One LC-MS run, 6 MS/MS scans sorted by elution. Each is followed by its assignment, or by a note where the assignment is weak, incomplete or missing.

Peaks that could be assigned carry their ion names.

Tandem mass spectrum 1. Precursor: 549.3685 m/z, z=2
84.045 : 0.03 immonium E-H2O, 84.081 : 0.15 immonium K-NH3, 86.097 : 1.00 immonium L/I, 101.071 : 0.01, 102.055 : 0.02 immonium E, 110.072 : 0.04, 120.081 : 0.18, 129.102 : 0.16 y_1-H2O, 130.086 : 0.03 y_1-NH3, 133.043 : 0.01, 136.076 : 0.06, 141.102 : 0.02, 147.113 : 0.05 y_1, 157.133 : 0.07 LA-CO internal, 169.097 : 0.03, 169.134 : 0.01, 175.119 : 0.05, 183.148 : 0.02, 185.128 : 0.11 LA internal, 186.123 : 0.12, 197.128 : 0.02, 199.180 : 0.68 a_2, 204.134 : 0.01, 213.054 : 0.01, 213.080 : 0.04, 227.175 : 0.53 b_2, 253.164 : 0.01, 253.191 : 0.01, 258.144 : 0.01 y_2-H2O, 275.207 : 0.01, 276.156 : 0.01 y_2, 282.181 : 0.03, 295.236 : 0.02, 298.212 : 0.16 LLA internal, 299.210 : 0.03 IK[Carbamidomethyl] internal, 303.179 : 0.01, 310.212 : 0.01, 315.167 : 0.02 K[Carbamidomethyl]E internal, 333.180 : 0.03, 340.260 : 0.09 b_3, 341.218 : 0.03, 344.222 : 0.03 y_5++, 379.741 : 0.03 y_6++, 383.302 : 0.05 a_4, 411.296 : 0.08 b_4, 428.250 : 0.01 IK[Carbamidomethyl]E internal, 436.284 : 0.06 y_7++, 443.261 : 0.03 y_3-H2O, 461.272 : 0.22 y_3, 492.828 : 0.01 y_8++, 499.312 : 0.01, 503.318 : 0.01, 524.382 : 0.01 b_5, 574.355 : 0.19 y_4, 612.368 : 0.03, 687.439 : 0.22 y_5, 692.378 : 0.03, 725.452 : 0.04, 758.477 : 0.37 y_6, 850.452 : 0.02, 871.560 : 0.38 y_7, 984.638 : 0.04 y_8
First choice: LLLALIK[Carbamidomethyl]EK (likely)

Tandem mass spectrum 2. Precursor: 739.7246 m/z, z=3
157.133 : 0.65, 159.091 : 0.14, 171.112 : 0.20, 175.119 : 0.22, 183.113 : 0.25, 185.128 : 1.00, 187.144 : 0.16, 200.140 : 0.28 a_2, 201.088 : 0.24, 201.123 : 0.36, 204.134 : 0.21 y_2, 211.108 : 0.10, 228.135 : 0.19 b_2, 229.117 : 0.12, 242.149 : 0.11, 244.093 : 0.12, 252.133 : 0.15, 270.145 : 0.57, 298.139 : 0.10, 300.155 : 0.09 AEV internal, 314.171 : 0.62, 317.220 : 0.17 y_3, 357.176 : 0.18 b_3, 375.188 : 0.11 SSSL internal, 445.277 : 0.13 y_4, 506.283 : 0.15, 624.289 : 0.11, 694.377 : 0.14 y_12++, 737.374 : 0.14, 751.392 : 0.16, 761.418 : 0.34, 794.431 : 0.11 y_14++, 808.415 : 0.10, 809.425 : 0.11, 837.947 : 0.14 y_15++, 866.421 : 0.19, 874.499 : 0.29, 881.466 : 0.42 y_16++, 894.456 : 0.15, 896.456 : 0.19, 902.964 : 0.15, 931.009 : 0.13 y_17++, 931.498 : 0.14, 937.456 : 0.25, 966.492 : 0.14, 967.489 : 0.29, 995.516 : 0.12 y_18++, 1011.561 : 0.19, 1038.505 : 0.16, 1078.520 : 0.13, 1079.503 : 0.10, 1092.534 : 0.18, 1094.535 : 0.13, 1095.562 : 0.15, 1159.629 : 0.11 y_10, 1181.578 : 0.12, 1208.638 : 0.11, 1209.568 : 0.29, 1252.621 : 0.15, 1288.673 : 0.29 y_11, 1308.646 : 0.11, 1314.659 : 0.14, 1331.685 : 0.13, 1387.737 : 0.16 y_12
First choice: [Carbamyl]-LAEVSSSLVEEEEKAKQLGK (toss-up)

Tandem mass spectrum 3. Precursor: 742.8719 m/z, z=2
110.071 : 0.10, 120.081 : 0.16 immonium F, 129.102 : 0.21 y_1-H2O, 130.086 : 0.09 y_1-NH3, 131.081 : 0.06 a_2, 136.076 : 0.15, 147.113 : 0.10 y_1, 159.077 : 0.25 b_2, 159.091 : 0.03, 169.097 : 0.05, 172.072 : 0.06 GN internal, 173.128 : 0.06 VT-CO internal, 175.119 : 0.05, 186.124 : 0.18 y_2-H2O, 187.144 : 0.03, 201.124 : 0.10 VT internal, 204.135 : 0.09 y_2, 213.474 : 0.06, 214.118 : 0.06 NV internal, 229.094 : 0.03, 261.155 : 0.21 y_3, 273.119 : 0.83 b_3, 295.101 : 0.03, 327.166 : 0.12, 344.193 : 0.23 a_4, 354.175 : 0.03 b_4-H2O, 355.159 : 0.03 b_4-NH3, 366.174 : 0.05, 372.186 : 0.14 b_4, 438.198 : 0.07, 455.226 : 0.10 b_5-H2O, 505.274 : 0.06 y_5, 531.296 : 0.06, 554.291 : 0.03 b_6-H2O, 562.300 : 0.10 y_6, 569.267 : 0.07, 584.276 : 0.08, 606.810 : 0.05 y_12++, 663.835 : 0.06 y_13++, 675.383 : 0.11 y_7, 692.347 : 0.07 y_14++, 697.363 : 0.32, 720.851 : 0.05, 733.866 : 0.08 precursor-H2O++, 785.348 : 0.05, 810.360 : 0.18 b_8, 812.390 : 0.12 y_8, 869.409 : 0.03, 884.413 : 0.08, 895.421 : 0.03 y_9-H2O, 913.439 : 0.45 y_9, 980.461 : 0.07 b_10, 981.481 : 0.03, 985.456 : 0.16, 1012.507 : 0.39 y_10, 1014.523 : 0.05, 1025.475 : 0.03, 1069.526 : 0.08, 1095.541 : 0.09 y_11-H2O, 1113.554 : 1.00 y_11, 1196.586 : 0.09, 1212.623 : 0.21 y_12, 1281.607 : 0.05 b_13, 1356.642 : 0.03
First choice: TGNVTVTDLGPFGGK, carrying a sodium ion in place of a proton (+21.982 Da) at an undetermined site (very likely)

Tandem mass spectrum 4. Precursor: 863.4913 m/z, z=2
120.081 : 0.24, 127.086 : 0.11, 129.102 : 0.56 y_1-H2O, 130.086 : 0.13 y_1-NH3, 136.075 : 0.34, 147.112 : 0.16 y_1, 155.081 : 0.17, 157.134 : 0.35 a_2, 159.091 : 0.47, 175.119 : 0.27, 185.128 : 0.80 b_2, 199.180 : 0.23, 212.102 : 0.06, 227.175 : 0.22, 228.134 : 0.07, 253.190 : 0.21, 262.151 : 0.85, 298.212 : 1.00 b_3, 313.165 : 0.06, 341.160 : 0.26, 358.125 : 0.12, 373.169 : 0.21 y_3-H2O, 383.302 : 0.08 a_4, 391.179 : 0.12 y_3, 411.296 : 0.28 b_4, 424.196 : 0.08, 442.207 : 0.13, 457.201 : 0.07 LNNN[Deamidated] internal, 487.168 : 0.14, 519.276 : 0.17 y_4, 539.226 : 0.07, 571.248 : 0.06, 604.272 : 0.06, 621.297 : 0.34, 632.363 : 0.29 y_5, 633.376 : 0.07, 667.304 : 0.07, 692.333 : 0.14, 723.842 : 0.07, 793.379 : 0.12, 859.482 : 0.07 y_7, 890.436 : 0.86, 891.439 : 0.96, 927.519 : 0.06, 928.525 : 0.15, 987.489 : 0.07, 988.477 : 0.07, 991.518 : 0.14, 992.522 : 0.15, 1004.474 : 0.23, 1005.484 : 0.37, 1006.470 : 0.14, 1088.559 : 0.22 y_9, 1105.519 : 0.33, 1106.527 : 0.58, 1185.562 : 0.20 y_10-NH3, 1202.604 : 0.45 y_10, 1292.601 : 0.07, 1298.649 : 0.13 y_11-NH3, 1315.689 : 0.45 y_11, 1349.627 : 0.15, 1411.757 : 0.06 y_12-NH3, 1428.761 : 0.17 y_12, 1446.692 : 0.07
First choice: ALLLLNNN[Deamidated]NILKEDK (likely); or ALLLLNN[Deamidated]NNILKEDK (long shot)

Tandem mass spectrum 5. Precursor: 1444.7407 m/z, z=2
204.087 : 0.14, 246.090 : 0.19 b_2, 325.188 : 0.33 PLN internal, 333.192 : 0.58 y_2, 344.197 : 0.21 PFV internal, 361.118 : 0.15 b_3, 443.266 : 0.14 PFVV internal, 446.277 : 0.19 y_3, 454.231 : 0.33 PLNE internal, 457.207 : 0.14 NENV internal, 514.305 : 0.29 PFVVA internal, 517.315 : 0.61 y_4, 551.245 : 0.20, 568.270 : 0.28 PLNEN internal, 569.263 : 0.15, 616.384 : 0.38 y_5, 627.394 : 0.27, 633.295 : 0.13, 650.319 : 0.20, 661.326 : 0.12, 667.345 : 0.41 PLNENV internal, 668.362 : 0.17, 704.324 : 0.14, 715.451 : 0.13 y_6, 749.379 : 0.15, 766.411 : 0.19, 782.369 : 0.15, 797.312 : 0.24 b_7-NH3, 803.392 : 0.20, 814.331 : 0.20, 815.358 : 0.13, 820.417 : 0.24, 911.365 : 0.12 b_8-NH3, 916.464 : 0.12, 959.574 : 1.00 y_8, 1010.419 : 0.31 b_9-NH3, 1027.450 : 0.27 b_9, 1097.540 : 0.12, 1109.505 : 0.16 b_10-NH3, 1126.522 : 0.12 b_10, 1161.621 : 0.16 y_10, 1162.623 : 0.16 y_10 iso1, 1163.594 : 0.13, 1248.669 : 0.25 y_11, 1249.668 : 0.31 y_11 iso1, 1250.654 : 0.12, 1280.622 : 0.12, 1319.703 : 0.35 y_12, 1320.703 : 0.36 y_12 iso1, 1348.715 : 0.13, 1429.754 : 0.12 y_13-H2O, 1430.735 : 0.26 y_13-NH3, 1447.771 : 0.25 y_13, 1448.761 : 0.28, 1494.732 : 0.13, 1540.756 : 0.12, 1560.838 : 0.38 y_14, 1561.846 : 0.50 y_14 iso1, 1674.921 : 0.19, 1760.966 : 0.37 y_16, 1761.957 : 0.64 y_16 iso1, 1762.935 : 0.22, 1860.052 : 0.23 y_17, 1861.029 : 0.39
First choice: NMDPLNENVVSLLQASSDPFVVAIWK at M+2 (very likely)

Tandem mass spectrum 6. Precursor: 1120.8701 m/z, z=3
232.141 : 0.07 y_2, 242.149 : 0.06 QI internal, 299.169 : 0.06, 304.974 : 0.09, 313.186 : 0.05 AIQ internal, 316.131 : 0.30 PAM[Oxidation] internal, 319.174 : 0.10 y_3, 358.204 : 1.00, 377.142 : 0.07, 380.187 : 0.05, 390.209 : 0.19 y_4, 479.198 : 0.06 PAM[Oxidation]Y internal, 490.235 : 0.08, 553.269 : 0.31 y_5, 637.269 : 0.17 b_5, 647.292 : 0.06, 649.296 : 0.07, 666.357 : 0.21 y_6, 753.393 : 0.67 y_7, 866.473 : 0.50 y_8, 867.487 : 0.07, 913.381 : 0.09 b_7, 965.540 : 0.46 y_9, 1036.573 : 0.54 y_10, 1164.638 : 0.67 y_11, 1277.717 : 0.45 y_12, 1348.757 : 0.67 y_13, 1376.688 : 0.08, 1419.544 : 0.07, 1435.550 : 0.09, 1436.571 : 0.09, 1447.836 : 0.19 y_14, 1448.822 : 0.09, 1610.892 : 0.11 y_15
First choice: MTQIM[Dioxidation]FETFNC[Carbamidomethyl]PAM[Oxidation]YVAIQAVLSLYASGR (toss-up); or M[Dioxidation]TQIMFETFNC[Carbamidomethyl]PAM[Oxidation]YVAIQAVLSLYASGR (long shot)

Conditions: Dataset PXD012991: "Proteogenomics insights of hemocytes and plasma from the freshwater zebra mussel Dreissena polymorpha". Species sampled: Dreissena polymorpha. Protein cleavage by trypsin. Data were collected on Q Exactive.